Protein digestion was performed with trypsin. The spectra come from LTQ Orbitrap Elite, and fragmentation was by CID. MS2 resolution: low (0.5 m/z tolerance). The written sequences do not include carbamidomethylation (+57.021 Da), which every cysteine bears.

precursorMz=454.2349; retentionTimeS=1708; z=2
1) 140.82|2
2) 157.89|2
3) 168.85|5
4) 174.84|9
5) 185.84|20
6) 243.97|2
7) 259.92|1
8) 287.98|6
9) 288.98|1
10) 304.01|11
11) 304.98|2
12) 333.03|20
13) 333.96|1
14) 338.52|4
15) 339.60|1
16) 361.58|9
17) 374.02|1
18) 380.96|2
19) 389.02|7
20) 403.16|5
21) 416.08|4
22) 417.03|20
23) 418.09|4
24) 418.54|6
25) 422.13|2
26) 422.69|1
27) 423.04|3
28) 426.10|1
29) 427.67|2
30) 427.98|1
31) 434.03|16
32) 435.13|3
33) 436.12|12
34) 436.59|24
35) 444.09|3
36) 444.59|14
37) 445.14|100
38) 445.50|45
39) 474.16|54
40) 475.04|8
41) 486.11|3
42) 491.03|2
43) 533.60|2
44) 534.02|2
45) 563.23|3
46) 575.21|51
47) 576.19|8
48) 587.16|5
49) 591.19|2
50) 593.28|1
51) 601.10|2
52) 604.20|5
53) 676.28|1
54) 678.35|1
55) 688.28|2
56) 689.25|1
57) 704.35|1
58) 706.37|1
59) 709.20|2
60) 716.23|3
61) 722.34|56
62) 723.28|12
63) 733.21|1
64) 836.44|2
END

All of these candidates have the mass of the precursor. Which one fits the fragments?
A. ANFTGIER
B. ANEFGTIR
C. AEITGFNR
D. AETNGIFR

The answer is A, ANFTGIER. The matched b and y ions number 16 for A, 10 for B, 6 for C and 7 for D.

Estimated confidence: firm, 99%
Fragment assignments:
168.85  b2-NH3
174.84  y1
185.84  b2
287.98  y5^2
304.01  y2
333.03  b3
361.58  y6^2
416.08  b4-H2O
417.03  y3 or b4-NH3
418.54  y7^2
434.03  b4
435.13  b4 isotope
445.14  precursor-H2O^2
474.16  y4
475.04  y4 isotope
491.03  b5
575.21  y5
576.19  y5 isotope
587.16  b6-NH3
604.20  b6
716.23  b7-NH3
722.34  y6
723.28  y6 isotope